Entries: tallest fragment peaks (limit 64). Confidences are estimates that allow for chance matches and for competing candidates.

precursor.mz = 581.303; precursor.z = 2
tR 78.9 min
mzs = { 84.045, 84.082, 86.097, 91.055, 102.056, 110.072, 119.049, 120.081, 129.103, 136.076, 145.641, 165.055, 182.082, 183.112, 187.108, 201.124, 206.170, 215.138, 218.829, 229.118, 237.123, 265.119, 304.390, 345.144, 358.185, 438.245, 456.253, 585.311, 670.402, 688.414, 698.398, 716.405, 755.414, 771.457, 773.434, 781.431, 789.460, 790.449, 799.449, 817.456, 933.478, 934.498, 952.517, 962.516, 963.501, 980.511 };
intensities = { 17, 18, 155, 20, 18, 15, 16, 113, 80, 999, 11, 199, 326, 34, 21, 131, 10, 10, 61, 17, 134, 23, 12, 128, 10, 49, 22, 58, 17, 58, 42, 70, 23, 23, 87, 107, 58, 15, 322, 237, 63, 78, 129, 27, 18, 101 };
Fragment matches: y1 = 182.08, y2 = 345.14, y7 = 933.48, b2 = 229.12, b4 = 456.25, b6 = 716.41, b7 = 817.46, b8 = 980.51, b4-H2O = 438.25, b5-H2O = 585.31, b6-H2O = 698.40, b7-H2O = 799.45, b8-H2O = 962.52, b8-NH3 = 963.50, a1 = 102.06, a2 = 201.12, a6 = 688.41, a7 = 789.46, a8 = 952.52, int. LT = 215.14, int. TY-CO = 237.12, int. TY = 265.12, imm E-H2O = 84.05, imm L/I = 86.10, imm F = 120.08, imm Y = 136.08
Peptide candidates: {"EVARFLTYY": 0.99}
Mods: none
Intensity explained: 80%
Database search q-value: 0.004
Species: Homo sapiens
Precursor neutral mass: 1160.591 Da
Stretches of unproven order: E1-V2, A3-R4, F5-L6

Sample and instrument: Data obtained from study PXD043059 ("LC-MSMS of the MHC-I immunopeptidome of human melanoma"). The sample originates from Homo sapiens. Experimental condition: extract: MHC class I immunoprecipitated peptides. A protease was not used on the sample before the peptides were measured. Acquired on orbitrap.